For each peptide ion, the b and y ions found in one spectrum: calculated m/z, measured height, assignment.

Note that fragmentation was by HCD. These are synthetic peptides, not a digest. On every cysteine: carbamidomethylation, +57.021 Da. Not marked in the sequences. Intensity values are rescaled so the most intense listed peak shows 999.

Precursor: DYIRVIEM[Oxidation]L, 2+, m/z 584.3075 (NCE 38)
132.102  117 <y(1)>, 274.645  28 <b(4)++>, 279.098  167 <b(2)>, 279.137  169 <y(2)>, 324.179  30 <b(5)++>
392.182  45 <b(3)>, 548.283  501 <b(4)>, 647.351  382 <b(5)>, 760.435  358 <b(6)>, 776.433  63 <y(6)>
889.478  999 <b(7)>, 1036.513  83 <b(8)>

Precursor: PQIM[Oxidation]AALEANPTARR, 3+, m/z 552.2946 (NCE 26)
175.119  28 <y(1)>, 226.119  466 <b(2)>, 300.682  52 <y(5)++>, 339.203  119 <b(3)>, 357.704  11 <y(6)++>
393.222  143 <y(7)++>, 457.744  23 <y(8)++>, 486.238  32 <b(4)>, 514.286  99 <y(9)++>, 549.804  139 <y(10)++>
557.275  23 <b(5)>, 585.323  227 <y(11)++>, 600.358  34 <y(5)>, 628.312  26 <b(6)>, 658.841  373 <y(12)++>
715.383  999 <y(13)++>, 741.396  42 <b(7)>, 779.412  342 <y(14)++>, 870.439  30 <b(8)>

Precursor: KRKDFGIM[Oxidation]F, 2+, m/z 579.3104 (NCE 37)
166.086  461 <y(1)>, 285.203  96 <b(2)>, 313.122  782 <y(2)>, 338.200  30 <b(5)++>, 366.711  195 <b(6)++>
413.298  72 <b(3)>, 423.253  831 <b(7)++>, 496.771  335 <b(8)++>, 528.325  557 <b(4)>, 675.394  233 <b(5)>
732.415  788 <b(6)>, 845.499  999 <b(7)>, 992.535  76 <b(8)>

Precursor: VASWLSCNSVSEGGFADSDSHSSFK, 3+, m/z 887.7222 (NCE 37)
147.113  514 <y(1)>, 171.113  999 <b(2)>, 258.145  585 <b(3)>, 294.181  260 <y(2)>, 381.213  241 <y(3)>
444.224  98 <b(4)>, 468.245  634 <y(4)>, 505.215  111 <y(9)++>, 557.308  102 <b(5)>, 605.304  471 <y(5)>
671.289  105 <y(13)++>, 692.336  917 <y(6)>, 807.363  219 <y(7)>, 894.395  843 <y(8)>, 1009.413  617 <y(19)++>
1009.422  617 <y(9)>, 1080.459  714 <y(10)>, 1104.514  117 <b(10)>, 1227.528  302 <y(11)>, 1284.549  322 <y(12)>
1341.571  659 <y(13)>, 1470.613  184 <y(14)>, 1557.645  647 <y(15)>

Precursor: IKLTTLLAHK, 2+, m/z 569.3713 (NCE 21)
147.113  87 <y(1)>, 242.186  475 <b(2)>, 284.172  22 <y(2)>, 355.209  40 <y(3)>, 355.270  107 <b(3)>
468.293  39 <y(4)>, 496.319  35 <b(9)++>, 512.829  229 <y(9)++>, 581.377  31 <y(5)>, 670.450  25 <b(6)>
682.425  83 <y(6)>, 783.472  300 <y(7)>, 896.556  999 <y(8)>, 991.630  27 <b(9)>

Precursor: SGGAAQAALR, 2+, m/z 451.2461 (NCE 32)
145.061  196 <b(2)>, 175.119  200 <y(1)>, 202.082  667 <b(3)>, 273.119  249 <b(4)>, 279.672  31 <y(5)++>
288.203  91 <y(2)>, 315.190  45 <y(6)++>, 344.156  102 <b(5)>, 350.709  9 <y(7)++>, 359.240  216 <y(3)>
430.277  707 <y(4)>, 472.215  11 <b(6)>, 543.252  7 <b(7)>, 558.336  690 <y(5)>, 629.373  999 <y(6)>
700.410  165 <y(7)>, 757.432  274 <y(8)>, 814.453  66 <y(9)>

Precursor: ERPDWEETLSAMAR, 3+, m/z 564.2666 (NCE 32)
175.119  81 <y(1)>, 246.156  42 <y(2)>, 268.136  23 <y(5)++>, 286.151  75 <b(2)>, 324.679  10 <y(6)++>
342.659  13 <b(5)++>, 375.202  3 <y(7)++>, 377.197  137 <y(3)>, 407.180  42 <b(6)++>, 448.234  246 <y(4)>
471.701  38 <b(7)++>, 498.231  171 <b(4)>, 522.225  69 <b(8)++>, 535.266  999 <y(5)>, 578.767  8 <b(9)++>
622.283  8 <b(10)++>, 648.350  261 <y(6)>, 684.310  204 <b(5)>, 749.397  193 <y(7)>, 813.353  237 <b(6)>
878.440  100 <y(8)>, 942.395  183 <b(7)>, 1043.443  134 <b(8)>, 1156.527  12 <b(9)>

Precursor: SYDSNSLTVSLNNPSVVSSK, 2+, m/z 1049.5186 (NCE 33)
147.113  73 <y(1)>, 234.145  146 <y(2)>, 251.103  69 <b(2)>, 321.177  516 <y(3)>, 366.130  224 <b(3)>
420.245  487 <y(4)>, 519.314  84 <y(5)>, 606.346  49 <y(6)>, 654.237  55 <b(6)>, 703.398  999 <y(7)>
817.441  310 <y(8)>, 931.484  381 <y(9)>, 1044.568  345 <y(10)>, 1131.600  831 <y(11)>, 1230.669  433 <y(12)>
1331.717  461 <y(13)>

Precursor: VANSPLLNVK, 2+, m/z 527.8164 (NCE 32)
147.113  79 <y(1)>, 171.113  603 <b(2)>, 246.181  54 <y(2)>, 285.156  181 <b(3)>, 293.700  2 <y(5)++>
342.226  235 <y(6)++>, 360.224  222 <y(3)>, 372.188  111 <b(4)>, 385.742  59 <y(7)++>, 442.764  8 <y(8)++>
473.308  195 <y(4)>, 582.325  5 <b(6)>, 586.392  108 <y(5)>, 683.445  999 <y(6)>, 695.409  5 <b(7)>
770.477  354 <y(7)>, 884.520  593 <y(8)>, 908.520  4 <b(9)>, 955.557  270 <y(9)>

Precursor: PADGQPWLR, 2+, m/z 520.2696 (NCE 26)
169.097  368 <b(2)>, 175.119  108 <y(1)>, 284.124  250 <b(3)>, 288.203  39 <y(2)>, 341.146  64 <b(4)>
436.225  8 <y(7)++>, 469.204  296 <b(5)>, 474.282  28 <y(3)>, 571.335  924 <y(4)>, 699.394  88 <y(5)>
752.336  11 <b(7)>, 756.415  316 <y(6)>, 865.420  30 <b(8)>, 871.442  999 <y(7)>, 942.479  642 <y(8)>

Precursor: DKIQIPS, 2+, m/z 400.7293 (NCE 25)
203.103  999 <y(2)>, 243.140  16 <b(4)++>, 244.129  42 <b(2)>, 299.682  2 <b(5)++>, 316.187  46 <y(3)>
348.208  2 <b(6)++>, 357.213  68 <b(3)>, 485.272  190 <b(4)>, 598.356  245 <b(5)>

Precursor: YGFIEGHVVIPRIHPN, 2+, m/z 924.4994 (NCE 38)
133.061  224 <y(1)>, 221.092  565 <b(2)>, 230.114  706 <y(2)>, 368.160  587 <b(3)>, 733.410  849 <y(6)>
804.367  460 <b(7)>, 846.494  314 <y(7)>, 903.436  258 <b(8)>, 945.563  999 <y(8)>, 1002.504  220 <b(9)>
1044.631  672 <y(9)>, 1115.588  223 <b(10)>, 1181.690  320 <y(10)>, 1238.712  503 <y(11)>, 1367.754  465 <y(12)>
1368.742  184 <b(12)>

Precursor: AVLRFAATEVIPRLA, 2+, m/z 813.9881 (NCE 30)
171.113  136 <b(2)>, 203.139  58 <y(2)>, 284.197  50 <b(3)>, 440.298  261 <b(4)>, 456.293  579 <y(4)>
480.269  71 <b(9)++>, 569.377  122 <y(5)>, 587.366  53 <b(5)>, 668.445  520 <y(6)>, 672.393  112 <y(12)++>
712.922  999 <b(13)++>, 728.935  68 <y(13)++>, 729.441  64 <b(7)>, 769.464  405 <b(14)++>, 778.470  734 <y(14)++>
797.488  135 <y(7)>, 830.488  49 <b(8)>, 898.536  225 <y(8)>, 959.531  439 <b(9)>, 969.573  245 <y(9)>
1040.610  248 <y(10)>, 1058.599  268 <b(10)>, 1171.683  753 <b(11)>, 1187.678  488 <y(11)>

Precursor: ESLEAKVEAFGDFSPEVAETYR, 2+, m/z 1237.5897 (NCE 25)
175.119  202 <y(1)>, 459.209  194 <b(4)>, 530.246  364 <b(5)>, 568.273  202 <y(4)>, 639.310  352 <y(5)>
658.341  419 <b(6)>, 757.409  830 <b(7)>, 886.452  600 <b(8)>, 957.489  495 <b(9)>, 964.473  711 <y(8)>
972.971  181 <y(17)++>, 1008.489  558 <y(18)++>, 1051.505  516 <y(9)>, 1104.557  543 <b(10)>, 1173.068  167 <y(21)++>
1198.574  754 <y(10)>, 1276.606  500 <b(12)>, 1313.601  317 <y(11)>, 1370.622  999 <y(12)>, 1517.691  604 <y(13)>
1588.728  398 <y(14)>, 1717.770  499 <y(15)>, 1816.839  417 <y(16)>